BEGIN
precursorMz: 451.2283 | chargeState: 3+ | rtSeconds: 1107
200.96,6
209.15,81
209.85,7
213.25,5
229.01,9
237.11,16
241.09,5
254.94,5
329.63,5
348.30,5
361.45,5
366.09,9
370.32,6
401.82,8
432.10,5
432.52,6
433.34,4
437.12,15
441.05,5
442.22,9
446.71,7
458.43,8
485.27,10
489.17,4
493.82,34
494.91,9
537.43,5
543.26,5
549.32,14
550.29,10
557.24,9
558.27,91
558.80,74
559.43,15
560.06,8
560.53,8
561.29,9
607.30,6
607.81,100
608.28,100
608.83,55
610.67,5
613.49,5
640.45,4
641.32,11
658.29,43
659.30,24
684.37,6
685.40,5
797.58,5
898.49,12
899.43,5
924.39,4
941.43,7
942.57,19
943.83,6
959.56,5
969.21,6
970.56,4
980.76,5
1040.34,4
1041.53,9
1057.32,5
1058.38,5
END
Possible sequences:
* HVEATRPEAADR (0.99)
Modifications: none
Molecular formula: C55H90N20O20
Intensity explained: 48%
Backbone bonds with an ion: 7 of 11
Termini: one end was not made by the enzyme
Order taken from the database: T5-R6, A9-R12
Assigned peaks: {"y4+": 432.10, "y5+ +E": 561.29, "y6+ +P": 658.29, "y8++ +TR": 458.43, "y9++ +A": 493.82, "y10++ +E": 558.27, "y11++ +V": 607.81, "b2+ +HV": 237.11, "b3+ +E": 366.09, "b4+ +A": 437.12, "y5-H2O+": 543.26, "y6-NH3+": 641.32, "y8-NH3+": 898.49, "y10-H2O++": 549.32, "a2+": 209.15, "y6+ M+1": 659.30, "y8-NH3+ M+1": 899.43}

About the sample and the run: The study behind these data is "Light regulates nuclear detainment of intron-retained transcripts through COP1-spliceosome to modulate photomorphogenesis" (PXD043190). The sample originates from Arabidopsis thaliana. Cleavage enzyme: trypsin. Data were collected with HCD fragmentation on Orbitrap Fusion. MS2 resolution: low (0.5 m/z tolerance).